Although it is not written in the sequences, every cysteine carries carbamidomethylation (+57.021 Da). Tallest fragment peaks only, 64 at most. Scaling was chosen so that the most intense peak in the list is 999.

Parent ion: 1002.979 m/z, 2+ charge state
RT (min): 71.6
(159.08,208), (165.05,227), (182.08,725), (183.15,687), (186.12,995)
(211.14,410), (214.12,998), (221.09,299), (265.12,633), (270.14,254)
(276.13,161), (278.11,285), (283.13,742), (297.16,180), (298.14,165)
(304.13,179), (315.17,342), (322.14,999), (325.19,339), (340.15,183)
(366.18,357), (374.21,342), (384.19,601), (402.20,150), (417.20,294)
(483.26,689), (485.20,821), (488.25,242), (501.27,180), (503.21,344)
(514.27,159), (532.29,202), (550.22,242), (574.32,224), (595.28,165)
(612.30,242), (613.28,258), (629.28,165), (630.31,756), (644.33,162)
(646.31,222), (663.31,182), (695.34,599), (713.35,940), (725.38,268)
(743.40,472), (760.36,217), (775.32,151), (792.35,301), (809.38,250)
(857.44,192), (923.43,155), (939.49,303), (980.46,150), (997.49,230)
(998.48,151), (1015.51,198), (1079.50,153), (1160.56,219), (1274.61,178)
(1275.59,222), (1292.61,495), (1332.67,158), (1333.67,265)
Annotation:
322.14  y3-H2O
214.12  b2
186.12  a2
713.35  y6
485.20  y4-H2O
630.31  b6
283.13  y2
182.08  y1
483.26  b5-H2O
183.15  int PI-CO
265.12  y2-H2O
384.19  b4-H2O
695.34  y6-H2O
1292.61  b12
743.40  b7
211.14  int PI
503.21  y4
374.21  int PIY
315.17  b3
325.19  int NPI
221.09  int YG
417.20  int TSVE
278.11  int YN
725.38  b7-H2O
613.28  b6-NH3
809.38  y7-H2O
488.25  int YNPI
612.30  b6-H2O
997.49  b10-H2O
1275.59  b12-NH3
1160.56  b11-H2O
159.08  int GT
1015.51  b10
857.44  b8
340.15  y3
297.16  b3-H2O
1274.61  b12-H2O
298.14  b3-NH3
998.48  b10-NH3
402.20  b4
Peptide candidates:
1. NVTSVEINGTYNPIYGTY: almost certain
Modified residues: none
Molecular formula: C90H133N21O31
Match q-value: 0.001
Organism: Segatella baroniae
Measured neutral mass: 2003.943 Da
Termini: one end was not made by the enzyme
Stretches of unproven order: N1-V2, V5-E6, G9-T10, Y11-N12, P13-I14

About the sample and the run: The biological source of the sample is Segatella baroniae B14. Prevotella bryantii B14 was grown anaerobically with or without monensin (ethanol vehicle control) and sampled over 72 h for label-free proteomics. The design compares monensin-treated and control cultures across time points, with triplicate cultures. Sample details: strain: B14; material: cells; medium: M2-B. The protease used was trypsin. Instrument = Q Exactive HF; fragmentation = HCD.